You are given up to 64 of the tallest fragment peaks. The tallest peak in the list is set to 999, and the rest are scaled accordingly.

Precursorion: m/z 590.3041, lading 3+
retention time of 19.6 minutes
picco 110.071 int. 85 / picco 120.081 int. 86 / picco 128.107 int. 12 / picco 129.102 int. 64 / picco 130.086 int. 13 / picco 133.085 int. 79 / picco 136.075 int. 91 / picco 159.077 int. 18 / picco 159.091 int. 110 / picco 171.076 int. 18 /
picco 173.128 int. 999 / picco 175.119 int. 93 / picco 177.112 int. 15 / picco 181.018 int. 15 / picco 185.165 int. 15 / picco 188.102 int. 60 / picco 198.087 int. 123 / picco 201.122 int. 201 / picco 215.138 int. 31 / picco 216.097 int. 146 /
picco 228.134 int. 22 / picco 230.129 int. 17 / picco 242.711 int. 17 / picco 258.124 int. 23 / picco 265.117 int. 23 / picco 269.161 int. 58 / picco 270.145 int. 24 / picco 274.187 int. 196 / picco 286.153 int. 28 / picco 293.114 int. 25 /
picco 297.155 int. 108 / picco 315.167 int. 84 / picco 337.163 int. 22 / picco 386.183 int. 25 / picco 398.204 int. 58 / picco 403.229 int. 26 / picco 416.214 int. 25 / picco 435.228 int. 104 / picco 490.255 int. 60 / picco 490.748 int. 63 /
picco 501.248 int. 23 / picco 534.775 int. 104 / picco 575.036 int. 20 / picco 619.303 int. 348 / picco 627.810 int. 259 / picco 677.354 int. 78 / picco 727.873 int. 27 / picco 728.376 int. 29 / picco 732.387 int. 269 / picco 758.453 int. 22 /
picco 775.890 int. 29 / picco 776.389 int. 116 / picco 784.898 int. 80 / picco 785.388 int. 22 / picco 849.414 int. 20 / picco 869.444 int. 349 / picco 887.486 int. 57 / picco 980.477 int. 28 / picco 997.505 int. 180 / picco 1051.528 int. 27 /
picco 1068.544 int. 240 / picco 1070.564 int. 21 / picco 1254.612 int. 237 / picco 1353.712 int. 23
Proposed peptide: SLNTVWAQHLSEEVR (confident)
Share of listed intensity explained: 86%
Bond coverage: 12 of 14
Fragment ions:
110.071,imm. H
159.091,imm. W
173.128,a2
175.119,y1
188.102,int NT-CO
198.087,int NT-H2O
201.122,b2
216.097,int NT
228.134,int LN
258.124,y4-NH3(2+)
274.187,y2
286.153,int VW
297.155,b3-H2O
315.167,b3
337.163,int AQH
386.183,int WAQ
398.204,b4-H2O
403.229,y3
416.214,b4
435.228,y7(2+)
490.255,y8-H2O(2+)
490.748,y8-NH3(2+)
501.248,int NTVW
534.775,y9(2+)
619.303,y5
627.810,y10(2+)
677.354,y11(2+)
727.873,y12(2+)
728.376,y12(2+) 13C
732.387,y6
775.890,y13-H2O(2+)
776.389,y13-NH3(2+)
784.898,y13(2+)
869.444,y7
980.477,y8-NH3
997.505,y8
1051.528,y9-NH3
1068.544,y9
1254.612,y10

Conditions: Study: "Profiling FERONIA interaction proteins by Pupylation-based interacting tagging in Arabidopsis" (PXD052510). Biological source: Arabidopsis thaliana. Conditions of this sample: strain: Col-0; extract: anti-FLAG immunoprecipitation of pupylated proteins. Proteolytic enzyme: trypsin. Instrument = Orbitrap Fusion Lumos; fragmentation = HCD.